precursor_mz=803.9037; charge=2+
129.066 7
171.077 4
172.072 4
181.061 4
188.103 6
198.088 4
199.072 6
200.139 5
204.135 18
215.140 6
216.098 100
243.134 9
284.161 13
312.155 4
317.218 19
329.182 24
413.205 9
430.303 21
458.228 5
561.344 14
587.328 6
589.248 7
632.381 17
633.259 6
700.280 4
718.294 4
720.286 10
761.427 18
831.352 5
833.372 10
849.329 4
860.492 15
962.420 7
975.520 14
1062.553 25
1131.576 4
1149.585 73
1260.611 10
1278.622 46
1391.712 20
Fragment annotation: 204.135 = y2 | 317.218 = y3 | 430.303 = y4 | 561.344 = y5 | 632.381 = y6 | 761.427 = y7 | 860.492 = y8 | 975.520 = y9 | 1062.553 = y10 | 1149.585 = y11 | 1278.622 = y12 | 1391.712 = y13 | 216.098 = b2 | 329.182 = b3 | 458.228 = b4 | 1131.576 = y11-H2O | 1260.611 = y12-H2O | 198.088 = b2-H2O | 199.072 = b2-NH3 | 312.155 = b3-NH3 | 188.103 = a2 | 215.140 = int(LE-CO) | 243.134 = int(LE)
Potential peptides:
  TNLESSDVEAMLLGK (secure)
Mods: none; Formula: C67H115N17O26S; Theoretical neutral mass: 1605.7920 Da; Precursor error: +0.5 ppm; Bond coverage: 12 of 14; Species: Trichoplusia ni; Order not shown by the fragments: T1-N2, G14-K15

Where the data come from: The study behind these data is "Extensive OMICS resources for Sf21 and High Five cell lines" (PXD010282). The study's record names Spodoptera frugiperda and Trichoplusia ni. The proteins had been digested by trypsin. Where isotope peaks gave a fragment's charge, it was converted to its singly charged m/z.